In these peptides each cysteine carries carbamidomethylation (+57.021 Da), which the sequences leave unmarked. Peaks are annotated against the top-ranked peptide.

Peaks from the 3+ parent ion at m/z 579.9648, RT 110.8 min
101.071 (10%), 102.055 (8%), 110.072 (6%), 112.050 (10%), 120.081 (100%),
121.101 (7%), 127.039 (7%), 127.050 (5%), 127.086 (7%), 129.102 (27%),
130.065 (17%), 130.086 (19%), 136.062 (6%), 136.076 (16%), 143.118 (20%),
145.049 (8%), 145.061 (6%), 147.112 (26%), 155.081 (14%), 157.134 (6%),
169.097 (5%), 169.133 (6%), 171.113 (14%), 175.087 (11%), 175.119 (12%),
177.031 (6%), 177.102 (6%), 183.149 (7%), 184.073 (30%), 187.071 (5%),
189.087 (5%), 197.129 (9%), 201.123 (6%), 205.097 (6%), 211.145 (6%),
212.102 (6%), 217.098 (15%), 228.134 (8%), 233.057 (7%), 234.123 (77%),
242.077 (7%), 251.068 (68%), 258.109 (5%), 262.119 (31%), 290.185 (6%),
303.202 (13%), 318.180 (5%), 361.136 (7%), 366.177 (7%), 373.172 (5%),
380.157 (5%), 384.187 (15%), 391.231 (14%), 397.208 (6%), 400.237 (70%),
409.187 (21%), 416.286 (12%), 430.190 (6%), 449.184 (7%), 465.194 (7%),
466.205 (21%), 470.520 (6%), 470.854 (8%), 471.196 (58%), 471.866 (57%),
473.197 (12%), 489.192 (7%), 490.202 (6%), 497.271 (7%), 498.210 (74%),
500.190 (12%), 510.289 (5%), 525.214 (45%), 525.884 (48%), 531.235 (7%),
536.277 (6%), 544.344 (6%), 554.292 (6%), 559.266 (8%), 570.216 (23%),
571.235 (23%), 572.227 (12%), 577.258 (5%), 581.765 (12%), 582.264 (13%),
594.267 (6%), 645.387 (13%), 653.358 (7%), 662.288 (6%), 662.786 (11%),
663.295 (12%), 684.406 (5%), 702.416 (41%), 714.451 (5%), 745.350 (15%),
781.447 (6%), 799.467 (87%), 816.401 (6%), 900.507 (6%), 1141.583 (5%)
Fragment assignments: 147.112 is y1 +K, 303.202 is y3 +GV, 416.286 is y4 +L, 544.344 is y5 +Q, 645.387 is y6 +T, 702.416 is y7 +G, 799.467 is y8 +P, 400.237 is y8(2+), 900.507 is y9 +T, 262.119 is b2 +NF, 409.187 is b3 +F, 466.205 is b4 +G, 129.102 is y1-18, 130.086 is y1-17, 684.406 is y7-18, 391.231 is y8-18(2+), 1141.583 is y12-18, 449.184 is b4-17, 234.123 is a2, 228.134 is int(GIG), 318.180 is int(FGI), 361.136 is int(GSDT), 373.172 is int(IGSD), 384.187 is int(PGTQ), 497.271 is int(PGTQL), 554.292 is int(PGTQLG), 101.071 is imm. Q, 120.081 is imm. F
Putative peptide: NFFGIGSDTPGTQLGVK (prob. 99%)
Modifications: none | Theoretical neutral mass: 1736.8733 Da | Error: -0.4 ppm | Bond coverage: 11 of 16 | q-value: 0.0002 | Stretches of unproven order: N1-F2, I5-D8, G15-V16

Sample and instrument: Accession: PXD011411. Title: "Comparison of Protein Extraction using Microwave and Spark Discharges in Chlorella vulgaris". Sample: Chlorella vulgaris. Pellets bead-homogenised in TRIS/NaCl/TCEP buffer with CHAPS rinse; acetone precipitation, TCEP reduction, iodoacetamide alkylation, trypsin digestion, C18 stage-tip desalting; nano-LC reversed-phase C18 245 min gradient on Q Exactive, DDA Top10 HCD, label-free. Conditions of this sample: material: whole cells; treatment: spark discharge; extract: pellet; time: directly processed. The digesting enzyme was trypsin. Acquisition details: instrument Q Exactive, fragmentation HCD.